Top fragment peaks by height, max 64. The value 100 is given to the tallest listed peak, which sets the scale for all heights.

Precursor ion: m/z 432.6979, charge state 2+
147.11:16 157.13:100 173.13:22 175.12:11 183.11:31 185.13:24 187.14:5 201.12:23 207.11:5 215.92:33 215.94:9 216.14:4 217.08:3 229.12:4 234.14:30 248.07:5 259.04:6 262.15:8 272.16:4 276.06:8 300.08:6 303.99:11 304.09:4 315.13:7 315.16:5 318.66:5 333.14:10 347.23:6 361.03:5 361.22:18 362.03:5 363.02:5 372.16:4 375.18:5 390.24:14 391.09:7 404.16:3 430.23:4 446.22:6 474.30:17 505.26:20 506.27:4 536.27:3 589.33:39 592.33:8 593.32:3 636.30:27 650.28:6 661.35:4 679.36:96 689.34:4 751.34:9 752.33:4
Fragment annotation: y1 (175.12); y2 (262.15); y3 (361.22); y4 (474.30); y5 (589.33); b2 (276.06); b3 (391.09); a2 (248.07)
Best hit: DC(+57.02)DIVSR, probability 0.99
Elemental formula: C33H57N11O14S | Error: +0.6 ppm | Share of listed intensity explained: 16% | Backbone bonds with an ion: 5 of 6 | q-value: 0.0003 | Protein: CLIP-associating protein 1 (CLASP1, G3N2Y5) | Residues whose order the peaks leave open: D1-C2

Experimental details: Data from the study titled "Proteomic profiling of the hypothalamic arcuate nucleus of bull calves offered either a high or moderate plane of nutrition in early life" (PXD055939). Species sampled: Bos taurus. Sample details: material: hypothalamic arcuate nucleus. The digesting enzyme was trypsin. These are HCD spectra acquired on Q Exactive HF.